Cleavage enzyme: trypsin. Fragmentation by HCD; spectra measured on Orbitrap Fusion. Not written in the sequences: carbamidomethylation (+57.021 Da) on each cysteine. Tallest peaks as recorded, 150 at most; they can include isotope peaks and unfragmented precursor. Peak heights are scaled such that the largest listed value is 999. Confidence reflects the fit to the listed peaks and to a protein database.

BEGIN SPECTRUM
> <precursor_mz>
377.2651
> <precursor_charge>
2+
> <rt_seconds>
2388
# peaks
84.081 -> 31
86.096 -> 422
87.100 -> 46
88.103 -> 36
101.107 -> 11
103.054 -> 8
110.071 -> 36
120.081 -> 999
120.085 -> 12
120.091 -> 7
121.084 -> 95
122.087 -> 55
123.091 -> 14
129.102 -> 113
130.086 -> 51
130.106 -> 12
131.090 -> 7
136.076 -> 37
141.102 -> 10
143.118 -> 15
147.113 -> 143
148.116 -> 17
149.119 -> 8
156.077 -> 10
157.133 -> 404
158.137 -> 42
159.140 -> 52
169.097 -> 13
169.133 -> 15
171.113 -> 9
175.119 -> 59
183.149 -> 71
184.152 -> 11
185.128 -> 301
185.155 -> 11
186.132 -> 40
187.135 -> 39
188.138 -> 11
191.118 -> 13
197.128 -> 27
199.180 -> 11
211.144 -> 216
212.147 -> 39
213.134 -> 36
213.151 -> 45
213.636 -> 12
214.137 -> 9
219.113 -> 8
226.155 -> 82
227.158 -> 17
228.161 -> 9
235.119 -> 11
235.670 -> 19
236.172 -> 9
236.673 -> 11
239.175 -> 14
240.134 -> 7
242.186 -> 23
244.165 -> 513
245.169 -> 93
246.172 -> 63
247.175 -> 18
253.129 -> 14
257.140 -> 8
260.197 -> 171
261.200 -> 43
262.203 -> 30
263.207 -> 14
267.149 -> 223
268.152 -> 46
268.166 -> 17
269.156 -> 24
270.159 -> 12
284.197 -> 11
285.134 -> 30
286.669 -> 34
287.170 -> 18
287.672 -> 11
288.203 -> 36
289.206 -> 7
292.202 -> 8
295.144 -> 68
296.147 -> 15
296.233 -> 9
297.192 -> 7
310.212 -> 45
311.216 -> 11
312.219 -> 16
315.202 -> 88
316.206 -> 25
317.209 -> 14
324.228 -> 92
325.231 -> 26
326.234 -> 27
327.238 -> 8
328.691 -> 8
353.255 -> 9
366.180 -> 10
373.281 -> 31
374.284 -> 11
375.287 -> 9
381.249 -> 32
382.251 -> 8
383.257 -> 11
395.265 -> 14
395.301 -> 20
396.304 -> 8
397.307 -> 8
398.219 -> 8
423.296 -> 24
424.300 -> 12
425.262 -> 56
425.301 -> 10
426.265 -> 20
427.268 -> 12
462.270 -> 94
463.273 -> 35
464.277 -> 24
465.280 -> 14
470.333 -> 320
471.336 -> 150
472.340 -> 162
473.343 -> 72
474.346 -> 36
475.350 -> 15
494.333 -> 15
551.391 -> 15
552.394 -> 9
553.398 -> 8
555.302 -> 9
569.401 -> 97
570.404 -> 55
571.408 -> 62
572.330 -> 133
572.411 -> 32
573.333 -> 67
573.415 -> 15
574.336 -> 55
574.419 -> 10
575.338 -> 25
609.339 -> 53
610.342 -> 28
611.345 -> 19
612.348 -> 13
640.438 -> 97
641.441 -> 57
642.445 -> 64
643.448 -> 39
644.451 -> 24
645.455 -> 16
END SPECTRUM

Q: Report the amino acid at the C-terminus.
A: Lysine (K)

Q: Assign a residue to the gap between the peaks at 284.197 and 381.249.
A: The gap equals 97.052 and corresponds to proline (P), which has a residue mass of 97.053.

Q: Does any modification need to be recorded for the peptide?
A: No reportable modification.

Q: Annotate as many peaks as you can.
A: imm. K-17 at 84.081; imm. L/I at 86.096; imm. L/I M+1 at 87.100; imm. K at 101.107; y1-18 at 129.102; y1-17 at 130.086; y1-18 M+1 at 130.106; y1-17 M+1 at 131.090; y1 at 147.113; y1 M+1 at 148.116; a2 at 157.133; a2 M+1 at 158.137; b2 at 185.128; b2 M+1 at 186.132; y4^2 at 235.670; y4^2 M+1 at 236.172; y2-18 at 242.186; y2 at 260.197; y2 M+1 at 261.200; internal AVP at 268.166; b3 at 284.197; internal VPL at 310.212; internal VPL M+1 at 311.216; internal PLI at 324.228; internal PLI M+1 at 325.231; a4 at 353.255; y3 at 373.281; y3 M+1 at 374.284; b4 at 381.249; b4 M+1 at 382.251; internal VPLI at 423.296; internal VPLI M+1 at 424.300; y4 at 470.333; y4 M+1 at 471.336; b5 at 494.333; y5 at 569.401; y5 M+1 at 570.404; y6 at 640.438; y6 M+1 at 641.441

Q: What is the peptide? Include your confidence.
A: LAVPLIK
Probability correct: 99%